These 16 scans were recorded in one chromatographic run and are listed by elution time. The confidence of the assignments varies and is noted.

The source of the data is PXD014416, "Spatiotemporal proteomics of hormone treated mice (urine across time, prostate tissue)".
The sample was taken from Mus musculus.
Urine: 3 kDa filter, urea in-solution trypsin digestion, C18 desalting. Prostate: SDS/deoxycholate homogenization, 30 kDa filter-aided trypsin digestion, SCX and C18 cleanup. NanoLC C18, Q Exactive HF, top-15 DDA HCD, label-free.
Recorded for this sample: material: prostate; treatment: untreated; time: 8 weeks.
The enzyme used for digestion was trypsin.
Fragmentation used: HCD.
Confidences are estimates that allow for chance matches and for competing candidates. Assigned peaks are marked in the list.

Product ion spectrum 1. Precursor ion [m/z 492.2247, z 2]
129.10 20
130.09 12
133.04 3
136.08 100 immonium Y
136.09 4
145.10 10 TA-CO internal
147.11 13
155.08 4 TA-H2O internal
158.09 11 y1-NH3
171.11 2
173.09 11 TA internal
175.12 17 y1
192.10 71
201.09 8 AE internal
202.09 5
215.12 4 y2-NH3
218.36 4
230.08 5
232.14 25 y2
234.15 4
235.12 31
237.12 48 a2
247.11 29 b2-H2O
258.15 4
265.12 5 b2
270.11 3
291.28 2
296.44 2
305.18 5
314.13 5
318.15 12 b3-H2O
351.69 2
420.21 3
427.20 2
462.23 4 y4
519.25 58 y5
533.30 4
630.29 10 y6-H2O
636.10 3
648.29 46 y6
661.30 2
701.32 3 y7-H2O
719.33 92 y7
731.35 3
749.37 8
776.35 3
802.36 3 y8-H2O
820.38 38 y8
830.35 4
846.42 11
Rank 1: YTAEGTEGR (99%)
Formula: C40H62N12O17 | Monoisotopic mass: 982.4356 Da | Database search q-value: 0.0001
Apparently also in the isolation window: HPTDLDASK [z=2] - y1 147.11, y2 234.15, b2 235.12, y3 305.18, y4 420.21, y5 533.30, y8 846.42

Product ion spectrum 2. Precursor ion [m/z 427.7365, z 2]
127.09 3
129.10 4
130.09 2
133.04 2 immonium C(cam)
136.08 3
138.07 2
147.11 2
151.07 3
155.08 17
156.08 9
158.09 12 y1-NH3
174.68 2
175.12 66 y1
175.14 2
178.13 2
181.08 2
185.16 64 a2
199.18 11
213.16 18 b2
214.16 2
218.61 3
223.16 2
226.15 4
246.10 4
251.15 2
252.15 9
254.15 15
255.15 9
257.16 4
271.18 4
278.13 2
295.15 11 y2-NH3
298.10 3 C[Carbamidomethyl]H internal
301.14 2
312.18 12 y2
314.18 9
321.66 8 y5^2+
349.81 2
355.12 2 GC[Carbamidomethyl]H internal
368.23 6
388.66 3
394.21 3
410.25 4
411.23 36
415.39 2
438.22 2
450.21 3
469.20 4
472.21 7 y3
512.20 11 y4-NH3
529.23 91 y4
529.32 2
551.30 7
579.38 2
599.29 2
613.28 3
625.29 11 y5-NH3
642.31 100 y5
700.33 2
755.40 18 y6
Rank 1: VLIGC[Carbamidomethyl]HR (99%)
Formula: C36H63N13O9S | Monoisotopic mass: 853.4592 Da | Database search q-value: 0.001

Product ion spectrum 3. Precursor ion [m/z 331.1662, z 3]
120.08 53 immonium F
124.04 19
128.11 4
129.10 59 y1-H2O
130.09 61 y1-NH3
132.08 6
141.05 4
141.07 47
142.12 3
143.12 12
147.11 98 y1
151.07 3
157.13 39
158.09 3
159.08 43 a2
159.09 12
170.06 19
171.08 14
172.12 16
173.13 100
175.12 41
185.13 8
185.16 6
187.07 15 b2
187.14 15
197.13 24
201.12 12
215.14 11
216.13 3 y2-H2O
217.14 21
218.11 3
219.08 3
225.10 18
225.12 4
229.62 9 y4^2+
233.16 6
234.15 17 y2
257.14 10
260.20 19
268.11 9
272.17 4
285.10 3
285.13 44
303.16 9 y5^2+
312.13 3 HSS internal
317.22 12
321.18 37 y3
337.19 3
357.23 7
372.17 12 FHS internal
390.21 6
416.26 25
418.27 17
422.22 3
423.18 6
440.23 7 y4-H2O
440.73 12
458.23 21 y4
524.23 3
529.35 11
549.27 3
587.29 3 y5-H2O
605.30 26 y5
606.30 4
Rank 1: GESLFHSSK (99%)
Formula: C43H66N12O15 | Monoisotopic mass: 990.4771 Da | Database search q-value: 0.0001

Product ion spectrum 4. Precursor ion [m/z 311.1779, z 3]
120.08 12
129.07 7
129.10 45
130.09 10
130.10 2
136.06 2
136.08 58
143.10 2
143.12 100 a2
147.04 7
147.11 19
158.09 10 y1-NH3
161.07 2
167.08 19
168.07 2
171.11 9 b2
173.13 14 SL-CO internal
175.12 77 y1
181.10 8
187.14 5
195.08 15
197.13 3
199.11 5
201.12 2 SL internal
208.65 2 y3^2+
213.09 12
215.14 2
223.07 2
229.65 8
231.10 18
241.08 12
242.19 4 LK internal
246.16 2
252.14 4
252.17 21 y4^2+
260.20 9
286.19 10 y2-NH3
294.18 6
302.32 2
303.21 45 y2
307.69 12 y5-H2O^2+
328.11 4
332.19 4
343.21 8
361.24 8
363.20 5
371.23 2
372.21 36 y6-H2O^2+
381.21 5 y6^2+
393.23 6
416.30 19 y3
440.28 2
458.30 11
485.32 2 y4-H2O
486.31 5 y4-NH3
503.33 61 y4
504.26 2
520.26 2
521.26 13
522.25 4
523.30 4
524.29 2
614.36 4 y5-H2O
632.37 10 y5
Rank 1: GIEESLKR (99%)
Formula: C39H70N12O14 | Monoisotopic mass: 930.5134 Da | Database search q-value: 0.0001

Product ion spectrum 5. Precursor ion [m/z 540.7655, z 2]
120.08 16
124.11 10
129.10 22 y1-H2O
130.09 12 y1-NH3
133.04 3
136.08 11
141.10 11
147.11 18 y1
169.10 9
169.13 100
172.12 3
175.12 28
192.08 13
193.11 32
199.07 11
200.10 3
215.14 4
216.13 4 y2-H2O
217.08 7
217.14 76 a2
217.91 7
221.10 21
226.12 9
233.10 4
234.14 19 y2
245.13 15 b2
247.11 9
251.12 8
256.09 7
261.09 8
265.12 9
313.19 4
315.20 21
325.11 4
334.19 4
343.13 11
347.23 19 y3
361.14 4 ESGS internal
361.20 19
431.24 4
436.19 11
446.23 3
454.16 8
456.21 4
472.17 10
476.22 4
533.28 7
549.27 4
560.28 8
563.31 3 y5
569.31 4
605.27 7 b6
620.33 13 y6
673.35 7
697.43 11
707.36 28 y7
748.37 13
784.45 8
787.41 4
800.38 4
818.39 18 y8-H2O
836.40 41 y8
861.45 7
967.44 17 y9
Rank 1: IMESGSELSK (99%)
Formula: C44H77N11O18S | Monoisotopic mass: 1079.5169 Da | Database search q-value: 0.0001

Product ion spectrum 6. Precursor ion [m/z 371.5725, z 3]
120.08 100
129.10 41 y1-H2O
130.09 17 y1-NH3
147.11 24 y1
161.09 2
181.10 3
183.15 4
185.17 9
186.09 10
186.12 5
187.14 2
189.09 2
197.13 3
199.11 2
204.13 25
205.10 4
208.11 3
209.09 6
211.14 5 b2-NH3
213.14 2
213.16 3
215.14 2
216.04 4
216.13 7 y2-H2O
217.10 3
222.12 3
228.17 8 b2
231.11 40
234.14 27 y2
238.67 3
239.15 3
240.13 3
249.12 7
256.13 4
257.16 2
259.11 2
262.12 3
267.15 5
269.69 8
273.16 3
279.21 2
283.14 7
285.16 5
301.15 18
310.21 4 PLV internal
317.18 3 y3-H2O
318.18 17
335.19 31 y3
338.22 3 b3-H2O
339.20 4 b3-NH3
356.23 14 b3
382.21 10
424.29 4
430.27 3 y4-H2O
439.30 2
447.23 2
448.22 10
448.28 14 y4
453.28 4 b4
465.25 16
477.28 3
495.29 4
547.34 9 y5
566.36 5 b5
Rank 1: VKQPLVITSK (99%)
Formula: C51H93N13O14 | Monoisotopic mass: 1111.6965 Da | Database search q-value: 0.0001

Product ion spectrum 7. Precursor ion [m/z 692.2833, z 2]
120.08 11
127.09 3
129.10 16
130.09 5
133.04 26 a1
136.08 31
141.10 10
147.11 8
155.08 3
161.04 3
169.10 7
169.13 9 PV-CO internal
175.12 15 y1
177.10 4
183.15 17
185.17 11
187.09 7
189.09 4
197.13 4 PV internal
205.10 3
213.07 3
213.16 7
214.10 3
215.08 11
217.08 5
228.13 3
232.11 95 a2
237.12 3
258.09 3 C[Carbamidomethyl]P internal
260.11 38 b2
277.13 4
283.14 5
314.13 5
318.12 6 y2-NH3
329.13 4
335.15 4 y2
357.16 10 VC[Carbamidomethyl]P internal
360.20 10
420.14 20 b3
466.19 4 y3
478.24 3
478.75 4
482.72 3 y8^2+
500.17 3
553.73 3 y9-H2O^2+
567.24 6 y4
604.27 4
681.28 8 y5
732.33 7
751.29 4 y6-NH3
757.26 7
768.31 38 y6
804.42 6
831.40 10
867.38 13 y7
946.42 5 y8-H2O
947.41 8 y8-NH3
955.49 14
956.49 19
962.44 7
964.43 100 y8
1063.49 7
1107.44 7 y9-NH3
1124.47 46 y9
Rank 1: C[Carbamidomethyl]VC[Carbamidomethyl]PVSNTMC[Carbamidomethyl]R (99%)
Formula: C52H90N18O18S4 | Monoisotopic mass: 1382.5563 Da | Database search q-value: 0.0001

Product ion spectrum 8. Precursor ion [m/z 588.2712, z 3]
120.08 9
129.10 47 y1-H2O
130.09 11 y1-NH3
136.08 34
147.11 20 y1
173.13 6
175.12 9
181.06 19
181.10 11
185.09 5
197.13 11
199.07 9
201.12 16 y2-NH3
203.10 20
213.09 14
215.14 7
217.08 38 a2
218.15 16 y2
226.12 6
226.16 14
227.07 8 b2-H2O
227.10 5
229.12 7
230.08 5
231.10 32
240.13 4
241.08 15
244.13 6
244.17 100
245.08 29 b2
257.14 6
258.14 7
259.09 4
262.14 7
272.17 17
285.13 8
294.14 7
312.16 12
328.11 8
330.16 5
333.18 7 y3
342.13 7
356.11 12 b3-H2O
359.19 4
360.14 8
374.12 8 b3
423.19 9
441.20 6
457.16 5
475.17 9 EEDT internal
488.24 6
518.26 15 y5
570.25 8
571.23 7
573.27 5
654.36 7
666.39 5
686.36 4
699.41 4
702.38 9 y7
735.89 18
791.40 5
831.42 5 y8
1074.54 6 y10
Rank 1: DEEDTVDKELAGQDAK (98%)
Formula: C71H115N19O33 | Monoisotopic mass: 1761.7905 Da | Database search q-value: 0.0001

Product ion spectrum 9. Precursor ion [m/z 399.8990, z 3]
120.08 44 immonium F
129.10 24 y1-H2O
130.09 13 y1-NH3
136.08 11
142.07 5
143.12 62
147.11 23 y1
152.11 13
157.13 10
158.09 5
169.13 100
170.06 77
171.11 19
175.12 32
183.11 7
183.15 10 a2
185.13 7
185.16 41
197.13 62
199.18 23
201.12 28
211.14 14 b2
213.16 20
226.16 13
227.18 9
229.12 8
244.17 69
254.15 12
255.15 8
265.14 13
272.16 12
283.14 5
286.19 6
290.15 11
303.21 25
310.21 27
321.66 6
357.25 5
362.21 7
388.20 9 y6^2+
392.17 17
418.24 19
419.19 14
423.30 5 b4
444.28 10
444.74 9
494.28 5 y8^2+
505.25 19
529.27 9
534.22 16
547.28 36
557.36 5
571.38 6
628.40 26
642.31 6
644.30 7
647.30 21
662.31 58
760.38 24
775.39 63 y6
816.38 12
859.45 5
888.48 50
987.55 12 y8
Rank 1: LPIVAC[Carbamidomethyl]FHLK (45%); else LPVIAC[Carbamidomethyl]FHLK (40%)
The order of two neighbouring residues is in doubt.

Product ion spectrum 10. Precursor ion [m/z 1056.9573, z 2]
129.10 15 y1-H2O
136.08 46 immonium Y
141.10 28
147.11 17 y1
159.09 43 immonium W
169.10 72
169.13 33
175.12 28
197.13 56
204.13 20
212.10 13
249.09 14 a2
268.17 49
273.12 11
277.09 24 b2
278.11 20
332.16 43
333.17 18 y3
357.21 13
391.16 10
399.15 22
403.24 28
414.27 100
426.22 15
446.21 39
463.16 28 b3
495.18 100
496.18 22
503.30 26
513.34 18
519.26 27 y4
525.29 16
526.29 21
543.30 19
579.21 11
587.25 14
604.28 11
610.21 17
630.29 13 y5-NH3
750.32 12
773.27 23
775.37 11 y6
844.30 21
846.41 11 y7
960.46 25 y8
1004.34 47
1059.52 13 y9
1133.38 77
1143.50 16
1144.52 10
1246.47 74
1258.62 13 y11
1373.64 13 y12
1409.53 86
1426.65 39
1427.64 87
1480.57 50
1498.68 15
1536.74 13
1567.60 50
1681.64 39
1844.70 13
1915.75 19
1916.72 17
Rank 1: M[Oxidation]EWNYDAQVNAQQWADK (99%)
Formula: C92H129N25O31S | Monoisotopic mass: 2111.9007 Da | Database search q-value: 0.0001

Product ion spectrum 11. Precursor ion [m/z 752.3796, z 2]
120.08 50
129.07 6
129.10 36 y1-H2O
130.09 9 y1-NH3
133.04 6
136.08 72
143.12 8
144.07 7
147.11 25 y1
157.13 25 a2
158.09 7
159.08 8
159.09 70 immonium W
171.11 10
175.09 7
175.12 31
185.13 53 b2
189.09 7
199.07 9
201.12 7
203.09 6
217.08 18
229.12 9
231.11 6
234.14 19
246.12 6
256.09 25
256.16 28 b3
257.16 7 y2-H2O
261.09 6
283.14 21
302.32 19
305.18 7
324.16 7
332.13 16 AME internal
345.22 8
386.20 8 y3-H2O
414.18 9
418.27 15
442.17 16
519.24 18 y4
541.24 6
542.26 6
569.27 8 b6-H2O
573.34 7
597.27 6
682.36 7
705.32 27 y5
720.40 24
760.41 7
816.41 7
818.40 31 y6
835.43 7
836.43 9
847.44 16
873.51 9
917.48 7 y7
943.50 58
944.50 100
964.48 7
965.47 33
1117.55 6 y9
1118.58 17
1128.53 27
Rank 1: LAAMEAVLWDEQK (99%)
Formula: C67H106N16O21S | Monoisotopic mass: 1502.7439 Da | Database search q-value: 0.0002
Apparently also in the isolation window: IGNTGGMLDNILASK [z=2] - b2 171.11, y2 234.14, y3 305.18, y4 418.27, y8 873.51, y11 1118.58

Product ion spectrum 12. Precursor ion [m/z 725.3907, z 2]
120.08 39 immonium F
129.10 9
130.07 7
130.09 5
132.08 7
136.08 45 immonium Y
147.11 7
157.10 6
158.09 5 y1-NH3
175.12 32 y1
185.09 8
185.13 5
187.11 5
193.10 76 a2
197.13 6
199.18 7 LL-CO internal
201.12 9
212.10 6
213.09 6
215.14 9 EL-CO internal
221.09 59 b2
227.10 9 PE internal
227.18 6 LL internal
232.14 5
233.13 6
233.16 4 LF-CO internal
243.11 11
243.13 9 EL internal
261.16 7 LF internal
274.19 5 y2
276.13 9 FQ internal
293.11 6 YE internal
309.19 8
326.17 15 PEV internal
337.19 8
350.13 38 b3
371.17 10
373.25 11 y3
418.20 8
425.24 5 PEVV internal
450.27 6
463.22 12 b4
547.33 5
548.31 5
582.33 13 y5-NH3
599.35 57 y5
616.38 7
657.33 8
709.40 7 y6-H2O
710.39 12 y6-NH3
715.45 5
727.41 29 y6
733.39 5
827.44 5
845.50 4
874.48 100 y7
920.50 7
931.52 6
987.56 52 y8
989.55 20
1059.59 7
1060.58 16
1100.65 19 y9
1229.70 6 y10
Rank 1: GYELLFQPEVVR (99%)
Formula: C68H104N16O19 | Monoisotopic mass: 1448.7664 Da | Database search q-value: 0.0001

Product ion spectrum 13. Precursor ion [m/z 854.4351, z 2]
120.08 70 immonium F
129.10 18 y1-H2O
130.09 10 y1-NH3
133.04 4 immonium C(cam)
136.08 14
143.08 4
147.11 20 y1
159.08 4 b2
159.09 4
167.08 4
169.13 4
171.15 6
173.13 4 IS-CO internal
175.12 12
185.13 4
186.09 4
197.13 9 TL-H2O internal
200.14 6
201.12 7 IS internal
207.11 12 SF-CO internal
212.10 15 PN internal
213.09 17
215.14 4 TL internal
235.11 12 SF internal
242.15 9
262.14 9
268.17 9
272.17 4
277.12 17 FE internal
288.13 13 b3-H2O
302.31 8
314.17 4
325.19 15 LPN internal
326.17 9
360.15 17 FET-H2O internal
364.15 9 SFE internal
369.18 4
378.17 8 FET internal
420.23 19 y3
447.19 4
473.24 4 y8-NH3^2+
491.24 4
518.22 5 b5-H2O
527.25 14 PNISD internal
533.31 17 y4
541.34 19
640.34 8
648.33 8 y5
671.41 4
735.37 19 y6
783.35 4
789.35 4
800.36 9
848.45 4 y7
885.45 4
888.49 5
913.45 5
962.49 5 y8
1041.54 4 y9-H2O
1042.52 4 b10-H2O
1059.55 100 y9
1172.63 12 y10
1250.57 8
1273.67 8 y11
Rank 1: ASFETLPNISDLC[Carbamidomethyl]LK (99%)
Formula: C75H122N18O25S | Monoisotopic mass: 1706.8549 Da | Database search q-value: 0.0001

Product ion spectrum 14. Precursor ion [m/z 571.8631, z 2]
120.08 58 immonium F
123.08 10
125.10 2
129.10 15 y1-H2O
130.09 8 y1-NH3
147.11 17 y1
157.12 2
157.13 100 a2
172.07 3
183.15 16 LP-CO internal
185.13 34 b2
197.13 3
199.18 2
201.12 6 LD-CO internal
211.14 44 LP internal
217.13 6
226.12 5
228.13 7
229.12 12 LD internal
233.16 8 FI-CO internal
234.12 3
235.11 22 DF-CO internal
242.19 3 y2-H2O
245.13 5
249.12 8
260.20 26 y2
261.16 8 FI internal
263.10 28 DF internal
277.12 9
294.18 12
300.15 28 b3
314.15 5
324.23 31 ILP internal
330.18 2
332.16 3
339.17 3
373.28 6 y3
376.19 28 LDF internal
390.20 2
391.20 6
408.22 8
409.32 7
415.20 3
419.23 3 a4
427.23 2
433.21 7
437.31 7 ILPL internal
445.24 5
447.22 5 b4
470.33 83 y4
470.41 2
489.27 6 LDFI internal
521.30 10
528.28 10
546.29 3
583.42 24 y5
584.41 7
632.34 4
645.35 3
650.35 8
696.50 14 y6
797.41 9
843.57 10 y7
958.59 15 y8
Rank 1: ALDFILPLIK (99%)
Formula: C57H95N11O13 | Monoisotopic mass: 1141.7111 Da | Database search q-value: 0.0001

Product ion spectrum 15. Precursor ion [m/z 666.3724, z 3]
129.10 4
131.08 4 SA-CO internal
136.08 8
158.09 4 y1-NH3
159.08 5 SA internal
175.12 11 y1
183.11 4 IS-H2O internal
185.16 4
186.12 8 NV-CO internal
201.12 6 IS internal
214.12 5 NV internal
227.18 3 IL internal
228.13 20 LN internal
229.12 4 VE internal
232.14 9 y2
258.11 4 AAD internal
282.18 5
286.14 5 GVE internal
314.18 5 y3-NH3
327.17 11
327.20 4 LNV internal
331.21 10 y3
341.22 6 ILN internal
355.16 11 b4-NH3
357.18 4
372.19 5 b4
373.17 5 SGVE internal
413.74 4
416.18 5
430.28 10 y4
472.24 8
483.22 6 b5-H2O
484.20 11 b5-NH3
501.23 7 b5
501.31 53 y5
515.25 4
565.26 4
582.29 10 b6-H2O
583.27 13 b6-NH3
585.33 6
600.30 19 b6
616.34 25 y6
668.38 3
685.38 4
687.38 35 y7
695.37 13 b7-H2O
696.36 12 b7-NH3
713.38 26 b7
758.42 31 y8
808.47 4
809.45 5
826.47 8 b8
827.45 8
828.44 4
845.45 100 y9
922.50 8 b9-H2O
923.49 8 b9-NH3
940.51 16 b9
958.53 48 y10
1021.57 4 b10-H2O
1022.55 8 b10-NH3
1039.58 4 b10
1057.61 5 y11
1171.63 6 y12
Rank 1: QSGVEVILNVISAADAVVGR (99%)
Formula: C86H149N25O29 | Monoisotopic mass: 1996.0953 Da | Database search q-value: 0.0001

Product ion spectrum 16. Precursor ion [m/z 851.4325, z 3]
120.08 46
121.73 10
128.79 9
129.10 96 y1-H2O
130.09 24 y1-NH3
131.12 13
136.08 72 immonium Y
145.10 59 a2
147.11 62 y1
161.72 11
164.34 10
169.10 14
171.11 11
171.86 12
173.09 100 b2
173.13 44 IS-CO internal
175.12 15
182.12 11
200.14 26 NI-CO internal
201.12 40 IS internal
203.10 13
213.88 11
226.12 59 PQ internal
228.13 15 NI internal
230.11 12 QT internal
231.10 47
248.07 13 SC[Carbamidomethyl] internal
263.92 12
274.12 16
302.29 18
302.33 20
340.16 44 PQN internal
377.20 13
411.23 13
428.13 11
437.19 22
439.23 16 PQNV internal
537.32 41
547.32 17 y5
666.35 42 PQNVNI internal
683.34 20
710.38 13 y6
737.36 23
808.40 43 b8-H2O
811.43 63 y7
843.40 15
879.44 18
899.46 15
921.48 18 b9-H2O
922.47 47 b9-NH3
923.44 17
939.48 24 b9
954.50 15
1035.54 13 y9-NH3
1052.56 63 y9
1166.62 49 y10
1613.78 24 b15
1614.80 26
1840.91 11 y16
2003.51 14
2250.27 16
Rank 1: TATPQNVNISC[Carbamidomethyl]SLNLQTYTGNKK (90%)
Formula: C107H178N32O38S | Monoisotopic mass: 2551.2701 Da | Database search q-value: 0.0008